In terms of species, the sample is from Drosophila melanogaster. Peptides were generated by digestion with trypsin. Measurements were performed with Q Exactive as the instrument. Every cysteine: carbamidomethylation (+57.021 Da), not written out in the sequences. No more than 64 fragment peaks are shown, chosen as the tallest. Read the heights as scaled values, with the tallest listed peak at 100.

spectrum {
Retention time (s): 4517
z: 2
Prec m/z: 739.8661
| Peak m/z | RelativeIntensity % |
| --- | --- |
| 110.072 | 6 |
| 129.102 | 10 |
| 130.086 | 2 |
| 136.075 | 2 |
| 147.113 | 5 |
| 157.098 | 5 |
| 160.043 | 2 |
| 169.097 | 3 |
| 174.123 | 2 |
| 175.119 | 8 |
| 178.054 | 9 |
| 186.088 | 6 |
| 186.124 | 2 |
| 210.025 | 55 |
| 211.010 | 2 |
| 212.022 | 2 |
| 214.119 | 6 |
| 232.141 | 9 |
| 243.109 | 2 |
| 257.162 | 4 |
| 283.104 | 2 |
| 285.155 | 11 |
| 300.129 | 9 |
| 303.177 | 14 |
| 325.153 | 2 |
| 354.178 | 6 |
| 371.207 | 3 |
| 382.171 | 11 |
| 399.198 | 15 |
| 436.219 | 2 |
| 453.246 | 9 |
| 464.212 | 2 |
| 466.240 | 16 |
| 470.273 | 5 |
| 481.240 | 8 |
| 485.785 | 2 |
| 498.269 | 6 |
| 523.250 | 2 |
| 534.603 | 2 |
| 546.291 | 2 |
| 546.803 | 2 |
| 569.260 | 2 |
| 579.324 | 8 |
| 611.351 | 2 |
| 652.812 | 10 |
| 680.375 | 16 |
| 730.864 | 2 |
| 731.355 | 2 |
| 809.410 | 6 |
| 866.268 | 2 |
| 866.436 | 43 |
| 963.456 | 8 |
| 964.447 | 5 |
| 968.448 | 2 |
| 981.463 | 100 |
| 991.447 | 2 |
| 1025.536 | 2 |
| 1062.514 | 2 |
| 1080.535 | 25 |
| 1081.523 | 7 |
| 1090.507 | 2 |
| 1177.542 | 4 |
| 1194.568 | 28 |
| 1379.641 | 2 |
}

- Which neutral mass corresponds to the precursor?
  In daltons, 1477.718, from (m/z − 1.00728) × 2.

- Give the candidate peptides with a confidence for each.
  VGQNVDGETLYAGR, 99%

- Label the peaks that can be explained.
  y(1) at 175.119; y(2) at 232.141; y(3) at 303.177; y(4) at 466.240; y(5) at 579.324; y(6) at 680.375; y(7) at 809.410; y(8) at 866.436; y(9) at 981.463; y(10) at 1080.535; y(11) at 1194.568; y(13) at 1379.641; b(2) at 157.098; b(3) at 285.155; b(4) at 399.198; b(5) at 498.269; y(9)-H2O at 963.456; y(9)-NH3 at 964.447; y(10)-H2O at 1062.514; y(11)-NH3 at 1177.542; y(12)-H2O^2 at 652.812; b(4)-NH3 at 382.171; b(5)-NH3 at 481.240; a(2) at 129.102; a(3) at 257.162; a(5) at 470.273; p-H2O^2 at 730.864; p-NH3^2 at 731.355; internal GQ at 186.088; internal NV-CO at 186.124; internal NV at 214.119; internal QN at 243.109; internal GQN at 300.129; Imm-Y at 136.075

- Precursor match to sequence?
  We calculate m/z 739.8653, so the error is +1.0 ppm.

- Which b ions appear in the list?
  b2, b3, b4 and b5.

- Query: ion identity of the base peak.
  Peak at m/z 981.463, assigned y(9): the last 9 residues (DGETLYAGR), charge 1+.

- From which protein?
  TA01985p (CG31086-RA, D2NUI1), residues 100 to 113 (other genes whose proteins hold it: 1).